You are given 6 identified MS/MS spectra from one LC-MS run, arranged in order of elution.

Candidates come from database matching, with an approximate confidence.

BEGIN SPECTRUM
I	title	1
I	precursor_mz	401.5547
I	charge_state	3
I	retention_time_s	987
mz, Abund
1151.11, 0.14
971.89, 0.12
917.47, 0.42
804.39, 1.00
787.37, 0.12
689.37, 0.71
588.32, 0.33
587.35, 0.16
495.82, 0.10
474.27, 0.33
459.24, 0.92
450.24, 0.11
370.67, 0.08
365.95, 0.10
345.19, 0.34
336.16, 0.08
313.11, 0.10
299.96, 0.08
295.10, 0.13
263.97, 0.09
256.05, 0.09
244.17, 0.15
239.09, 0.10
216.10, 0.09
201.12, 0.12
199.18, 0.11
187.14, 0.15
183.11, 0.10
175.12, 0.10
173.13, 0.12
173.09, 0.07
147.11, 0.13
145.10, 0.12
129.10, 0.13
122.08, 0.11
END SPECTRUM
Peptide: ATILDTNGNKR (near certain)
Mass error: +0.6 ppm | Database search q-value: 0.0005 | Stretches of unproven order: A1-T2, N7-K10
Fragment matches: a2 (145.10), b2 (173.09), y1 (175.12), int(TN) (216.10), y6^2 (345.19), y8-18^2 (450.24), y8^2 (459.24), y5 (588.32), y6 (689.37), y7-17 (787.37), y7 (804.39), y8 (917.47)

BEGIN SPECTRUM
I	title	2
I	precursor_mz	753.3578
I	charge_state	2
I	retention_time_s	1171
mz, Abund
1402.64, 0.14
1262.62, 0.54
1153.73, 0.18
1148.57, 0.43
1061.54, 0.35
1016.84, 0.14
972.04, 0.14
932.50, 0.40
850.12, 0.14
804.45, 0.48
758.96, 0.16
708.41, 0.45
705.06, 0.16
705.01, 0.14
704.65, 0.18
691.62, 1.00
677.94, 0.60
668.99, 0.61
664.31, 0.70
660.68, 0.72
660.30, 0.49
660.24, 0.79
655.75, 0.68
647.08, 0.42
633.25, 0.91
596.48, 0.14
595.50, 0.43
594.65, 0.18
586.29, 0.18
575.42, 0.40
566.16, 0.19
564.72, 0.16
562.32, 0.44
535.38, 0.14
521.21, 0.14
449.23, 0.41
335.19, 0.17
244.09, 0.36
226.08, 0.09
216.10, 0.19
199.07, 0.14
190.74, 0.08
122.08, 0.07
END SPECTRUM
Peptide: NENSEQELINSTK (near certain)
Mass error: +0.3 ppm | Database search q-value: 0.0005 | Protein match: SNF2 family chromodomain helicase-DNA-binding protein (SS50377_12970, V6M1F1) | Stretches of unproven order: N1-E2, E7-L8, S11-K13
Fragment matches: a2 (216.10), b2-18 (226.08), b2 (244.09), y3 (335.19), y4 (449.23), y5 (562.32), y7 (804.45), y8 (932.50), y9 (1061.54), y10 (1148.57), y11 (1262.62)

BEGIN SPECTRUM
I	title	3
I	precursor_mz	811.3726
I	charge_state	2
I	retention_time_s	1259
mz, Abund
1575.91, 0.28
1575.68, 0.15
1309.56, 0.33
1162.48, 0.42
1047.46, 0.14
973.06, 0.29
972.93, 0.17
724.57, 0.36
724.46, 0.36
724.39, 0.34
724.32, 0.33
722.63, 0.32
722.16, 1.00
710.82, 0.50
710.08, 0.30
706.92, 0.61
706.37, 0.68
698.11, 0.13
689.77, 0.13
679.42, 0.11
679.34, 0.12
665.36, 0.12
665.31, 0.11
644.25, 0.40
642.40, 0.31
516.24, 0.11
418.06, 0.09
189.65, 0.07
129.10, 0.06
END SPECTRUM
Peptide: LAQFDSDYEDYKK (very likely)
Mass error: -0.1 ppm | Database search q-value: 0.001 | Stretches of unproven order: L1-Q3, S6-K13
Fragment matches: y1-18 (129.10), y5-17 (665.31), y8 (1047.46), y9 (1162.48), y10 (1309.56)

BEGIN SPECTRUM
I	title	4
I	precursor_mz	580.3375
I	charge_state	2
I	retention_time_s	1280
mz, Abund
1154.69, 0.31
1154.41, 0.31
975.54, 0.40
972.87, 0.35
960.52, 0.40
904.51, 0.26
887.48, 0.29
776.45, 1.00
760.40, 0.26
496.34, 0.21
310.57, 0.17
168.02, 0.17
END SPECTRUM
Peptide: AIAQGAVSTLTK (very likely)
Mass error: -0.3 ppm | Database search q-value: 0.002 | Protein match: DinF protein (SS50377_13364, V6LPL5) | Stretches of unproven order: A1-I2, G5-K12
Fragment matches: y8 (776.45), y9-17 (887.48), y9 (904.51), y10 (975.54)

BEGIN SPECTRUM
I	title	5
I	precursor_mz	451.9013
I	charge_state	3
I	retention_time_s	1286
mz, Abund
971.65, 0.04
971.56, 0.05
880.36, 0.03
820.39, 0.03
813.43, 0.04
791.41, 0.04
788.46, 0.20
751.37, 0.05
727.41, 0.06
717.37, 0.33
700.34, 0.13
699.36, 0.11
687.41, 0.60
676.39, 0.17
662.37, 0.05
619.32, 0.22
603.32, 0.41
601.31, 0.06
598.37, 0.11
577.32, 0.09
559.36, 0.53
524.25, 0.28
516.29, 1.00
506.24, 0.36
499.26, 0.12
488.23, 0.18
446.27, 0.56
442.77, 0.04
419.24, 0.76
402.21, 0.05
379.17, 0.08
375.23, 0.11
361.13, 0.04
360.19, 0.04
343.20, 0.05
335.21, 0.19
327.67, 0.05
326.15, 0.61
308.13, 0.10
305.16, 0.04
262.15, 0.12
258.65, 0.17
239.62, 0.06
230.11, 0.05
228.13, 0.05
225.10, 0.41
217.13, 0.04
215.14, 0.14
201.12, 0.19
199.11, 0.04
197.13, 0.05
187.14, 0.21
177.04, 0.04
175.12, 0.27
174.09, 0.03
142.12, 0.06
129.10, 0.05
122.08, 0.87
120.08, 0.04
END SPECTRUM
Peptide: SHTPTINSPPFR (near certain)
Mass error: -1.2 ppm | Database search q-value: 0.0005 | Protein match: Kinesin-like protein (SS50377_14110, V6LQY3) | Stretches of unproven order: S1-H2, P4-T5, P10-F11
Fragment matches: immonium F (120.08), y1 (175.12), int(TI-28) (187.14), int(TI-18) (197.13), int(TP) (199.11), int(TI) (215.14), b2 (225.10), int(IN) (228.13), y4^2 (258.65), y2-17 (305.16), b3-18 (308.13), b3 (326.15), y3-17 (402.21), y3 (419.24), y4-17 (499.26), b5-18 (506.24), y4 (516.29), b5 (524.25), y5 (603.32), b6-18 (619.32), y6-18 (699.36), y6-17 (700.34), y6 (717.37), b7 (751.37), y7-17 (813.43), b8-18 (820.39)

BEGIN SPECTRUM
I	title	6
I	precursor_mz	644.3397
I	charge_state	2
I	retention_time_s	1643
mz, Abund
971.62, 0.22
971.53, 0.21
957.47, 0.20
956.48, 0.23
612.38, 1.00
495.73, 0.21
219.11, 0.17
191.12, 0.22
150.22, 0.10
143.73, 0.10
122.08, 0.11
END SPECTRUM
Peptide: AFLDNDPLVQR (very likely)
Mass error: +2.3 ppm | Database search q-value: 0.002 | Stretches of unproven order: A1-F2, D4-D6, P7-R11
Fragment matches: a2 (191.12), b2 (219.11), y5 (612.38), y8 (956.48)

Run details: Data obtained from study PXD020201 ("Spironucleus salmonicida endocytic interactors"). The sample was prepared from Spironucleus salmonicida. Recorded for this sample: extract: native anti-HA co-immunoprecipitation eluate. The digest was prepared with trypsin. Instrument for these spectra: Orbitrap Fusion Lumos.